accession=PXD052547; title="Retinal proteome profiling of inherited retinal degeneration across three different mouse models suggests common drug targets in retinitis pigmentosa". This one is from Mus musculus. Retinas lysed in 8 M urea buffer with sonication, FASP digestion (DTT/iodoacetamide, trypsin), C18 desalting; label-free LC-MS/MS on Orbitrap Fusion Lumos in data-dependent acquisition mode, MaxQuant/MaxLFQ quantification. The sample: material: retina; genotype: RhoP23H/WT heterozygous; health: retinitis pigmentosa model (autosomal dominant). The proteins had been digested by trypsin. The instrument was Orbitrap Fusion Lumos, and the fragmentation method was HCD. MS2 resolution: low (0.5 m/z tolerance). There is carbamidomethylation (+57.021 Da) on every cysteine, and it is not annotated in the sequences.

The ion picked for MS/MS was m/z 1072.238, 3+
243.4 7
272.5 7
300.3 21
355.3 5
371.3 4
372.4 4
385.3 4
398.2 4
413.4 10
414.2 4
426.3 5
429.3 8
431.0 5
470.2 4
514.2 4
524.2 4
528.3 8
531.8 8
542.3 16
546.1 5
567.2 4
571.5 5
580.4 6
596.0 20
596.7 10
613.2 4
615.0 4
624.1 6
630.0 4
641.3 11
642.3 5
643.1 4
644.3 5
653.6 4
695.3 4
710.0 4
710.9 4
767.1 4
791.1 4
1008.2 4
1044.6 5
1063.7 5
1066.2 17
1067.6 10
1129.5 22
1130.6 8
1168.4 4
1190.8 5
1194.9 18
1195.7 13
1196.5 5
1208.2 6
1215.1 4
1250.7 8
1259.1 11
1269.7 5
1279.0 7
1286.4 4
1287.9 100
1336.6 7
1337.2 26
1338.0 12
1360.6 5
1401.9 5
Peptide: IGELEVGQMENISPGQ[+0.9840]IIDEPIRPVNIPR
ID confidence: 50%
Close rivals: IGELEVGQMEN[+0.9840]ISPGQIIDEPIRPVNIPR [10%]; IGELEVGQ[+0.9840]MENISPGQIIDEPIRPVNIPR [10%]; anything else [30%]
Same sequence; the site is what is uncertain.
Observed mass: 3213.692 Da
Identified fragments (best match):
- 300.3: b_3
- 385.3: y_3
- 413.4: b_4
- 426.3: y_7++
- 542.3: b_5
- 580.4: y_5-H2O
- 596.0: y_10++
- 641.3: b_6
- 642.3: b_6 iso1
- 653.6: y_11++
- 710.0: y_12++
- 1008.2: y_18++
- 1129.5: y_20++
- 1190.8: y_10
- 1194.9: y_21++
- 1259.1: y_22++
- 1287.9: y_23++
- 1337.2: y_24++